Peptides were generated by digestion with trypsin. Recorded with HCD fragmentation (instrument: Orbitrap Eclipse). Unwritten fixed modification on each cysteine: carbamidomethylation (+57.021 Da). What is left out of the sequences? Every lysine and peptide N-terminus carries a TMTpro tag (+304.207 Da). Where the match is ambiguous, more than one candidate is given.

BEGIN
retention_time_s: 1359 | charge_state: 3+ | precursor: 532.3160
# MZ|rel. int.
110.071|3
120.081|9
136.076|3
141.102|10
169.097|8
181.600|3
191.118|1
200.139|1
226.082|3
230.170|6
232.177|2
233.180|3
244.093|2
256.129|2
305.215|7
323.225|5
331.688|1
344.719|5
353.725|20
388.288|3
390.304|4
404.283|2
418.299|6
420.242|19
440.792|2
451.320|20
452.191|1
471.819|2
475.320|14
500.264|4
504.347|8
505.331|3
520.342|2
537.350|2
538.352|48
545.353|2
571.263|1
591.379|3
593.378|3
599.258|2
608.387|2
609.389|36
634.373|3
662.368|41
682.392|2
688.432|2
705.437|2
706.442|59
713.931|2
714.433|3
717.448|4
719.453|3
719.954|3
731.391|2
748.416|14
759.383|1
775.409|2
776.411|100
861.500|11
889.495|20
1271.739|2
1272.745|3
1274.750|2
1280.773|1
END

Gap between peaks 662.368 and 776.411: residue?
The gap equals 114.043 and corresponds to asparagine (N), which has a residue mass of 114.043.

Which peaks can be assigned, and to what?
141.10: internal-PA-CO | 169.10: internal-PA | 226.08: internal-EN-H2O | 244.09: internal-EN | 256.13: internal-PAS | 305.22: whole tag | 344.72: y4-H2O^2 | 353.73: y4^2 | 420.24: b1 | 451.32: y1 | 505.33: a2 | 520.34: y2-H2O | 538.35: y2 | 591.38: y3-H2O | 609.39: y3 | 634.37: a3 | 662.37: b3 | 688.43: y4-H2O | 706.44: y4 | 748.42: a4 | 759.38: b4-NH3 | 776.41: b4 | 861.50: a5 | 889.50: b5

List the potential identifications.
DLENLPASK (confident)